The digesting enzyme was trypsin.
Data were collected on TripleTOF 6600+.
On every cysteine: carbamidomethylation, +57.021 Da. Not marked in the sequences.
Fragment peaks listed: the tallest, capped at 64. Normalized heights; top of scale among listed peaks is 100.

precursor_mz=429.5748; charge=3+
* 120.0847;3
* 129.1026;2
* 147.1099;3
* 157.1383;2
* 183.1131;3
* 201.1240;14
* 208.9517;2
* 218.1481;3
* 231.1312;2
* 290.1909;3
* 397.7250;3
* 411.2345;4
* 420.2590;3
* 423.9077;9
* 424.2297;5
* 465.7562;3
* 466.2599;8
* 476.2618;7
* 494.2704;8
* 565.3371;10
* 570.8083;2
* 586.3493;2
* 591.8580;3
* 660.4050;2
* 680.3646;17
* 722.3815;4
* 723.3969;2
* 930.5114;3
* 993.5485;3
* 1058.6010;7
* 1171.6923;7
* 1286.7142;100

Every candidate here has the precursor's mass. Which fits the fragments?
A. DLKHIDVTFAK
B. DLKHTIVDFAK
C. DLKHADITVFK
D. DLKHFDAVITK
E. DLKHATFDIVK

Selected: A, DLKHIDVTFAK.

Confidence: 99%
Interpreted peaks:
m/z 129.10: y1-18
m/z 147.11: y1
m/z 183.11: y3^2+
m/z 201.12: a2
m/z 218.15: y2
m/z 411.23: b7^2+
m/z 423.91: prec-17^3+
m/z 465.76: y8^2+
m/z 466.26: y4
m/z 476.26: b4-18
m/z 494.27: b4
m/z 565.34: y5
m/z 570.81: b10^2+
m/z 586.35: y10^2+
m/z 680.36: y6
m/z 722.38: b6
m/z 930.51: y8
m/z 1058.60: y9
m/z 1171.69: y10
m/z 1286.71: prec